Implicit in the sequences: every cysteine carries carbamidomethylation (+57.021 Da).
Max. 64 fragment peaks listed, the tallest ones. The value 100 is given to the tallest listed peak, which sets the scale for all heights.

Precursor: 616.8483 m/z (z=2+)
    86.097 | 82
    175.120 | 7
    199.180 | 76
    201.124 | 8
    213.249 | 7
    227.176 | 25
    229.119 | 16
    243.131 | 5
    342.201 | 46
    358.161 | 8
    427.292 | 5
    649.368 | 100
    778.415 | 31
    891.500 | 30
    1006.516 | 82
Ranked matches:
#1 LLDLEPYLTR [very high]
Mods: none; Elemental formula: C57H93N13O17; Monoisotopic mass: 1231.6812 Da; Precursor mass error: +0.7 ppm; Bonds covered: 5 of 9; Observed mass: 1231.682 Da
What each peak is: 86.097 -> imm. L/I; 175.120 -> y1; 199.180 -> a2; 201.124 -> internal LD-28; 227.176 -> b2; 229.119 -> internal LD; 342.201 -> b3; 358.161 -> internal DLE; 649.368 -> y5; 778.415 -> y6; 891.500 -> y7; 1006.516 -> y8

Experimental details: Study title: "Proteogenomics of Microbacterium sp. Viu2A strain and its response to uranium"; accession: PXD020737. The biological material was derived from Microbacterium sp. Conditions of this sample: strain: Viu2A. The protein sample was treated with trypsin for digestion. What were the spectra measured on? Q Exactive HF.